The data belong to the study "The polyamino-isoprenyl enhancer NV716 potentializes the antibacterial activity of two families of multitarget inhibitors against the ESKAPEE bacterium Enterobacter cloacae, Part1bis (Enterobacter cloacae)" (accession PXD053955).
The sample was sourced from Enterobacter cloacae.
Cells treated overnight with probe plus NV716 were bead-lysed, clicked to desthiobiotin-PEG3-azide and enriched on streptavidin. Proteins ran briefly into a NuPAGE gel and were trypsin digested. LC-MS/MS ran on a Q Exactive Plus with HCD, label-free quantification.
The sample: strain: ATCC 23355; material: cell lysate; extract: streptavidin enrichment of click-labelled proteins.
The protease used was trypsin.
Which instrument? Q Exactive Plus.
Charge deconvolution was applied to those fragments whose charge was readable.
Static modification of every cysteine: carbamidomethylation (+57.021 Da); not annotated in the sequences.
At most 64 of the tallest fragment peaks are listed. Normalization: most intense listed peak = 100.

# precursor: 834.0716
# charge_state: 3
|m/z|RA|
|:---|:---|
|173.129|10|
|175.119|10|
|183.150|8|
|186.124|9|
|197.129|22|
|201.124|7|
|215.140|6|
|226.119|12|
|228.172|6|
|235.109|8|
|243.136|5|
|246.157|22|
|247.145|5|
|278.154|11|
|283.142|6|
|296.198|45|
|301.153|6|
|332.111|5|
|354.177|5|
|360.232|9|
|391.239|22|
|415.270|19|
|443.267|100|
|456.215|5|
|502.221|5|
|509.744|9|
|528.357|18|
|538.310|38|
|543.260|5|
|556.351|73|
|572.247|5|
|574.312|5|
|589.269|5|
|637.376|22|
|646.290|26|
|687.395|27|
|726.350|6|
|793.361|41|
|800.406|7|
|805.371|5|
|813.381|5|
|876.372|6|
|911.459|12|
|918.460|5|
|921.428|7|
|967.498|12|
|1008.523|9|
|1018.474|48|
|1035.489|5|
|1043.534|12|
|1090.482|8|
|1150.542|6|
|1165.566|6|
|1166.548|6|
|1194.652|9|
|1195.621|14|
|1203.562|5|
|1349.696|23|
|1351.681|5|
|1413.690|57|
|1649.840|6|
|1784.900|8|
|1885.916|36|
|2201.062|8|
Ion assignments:
456.215 → y4+
543.260 → y5+ +S
876.372 → y7+ +WM(ox)
1090.482 → y9+ +DV
1203.562 → y10+ +L
1413.690 → y12+ +PL
1784.900 → y16+
1885.916 → y17+ +T
1043.534 → y19++ +SL
2201.062 → y20+ +D
1165.566 → y21++ +E
502.221 → b5+
301.153 → y3-H2O+
1349.696 → y12-CH4SO+
1649.840 → y15-CH4SO+
1166.548 → b12-H2O+
Top candidate: GIEDSLTADGKPLLDVWM(ox)SHGDK - 98%
Modifications: oxidation on M18; Molecular formula: C108H170N28O38S; Theoretical neutral mass: 2499.1952 Da; Precursor error: -0.9 ppm; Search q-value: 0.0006; Precursor neutral mass: 2499.193 Da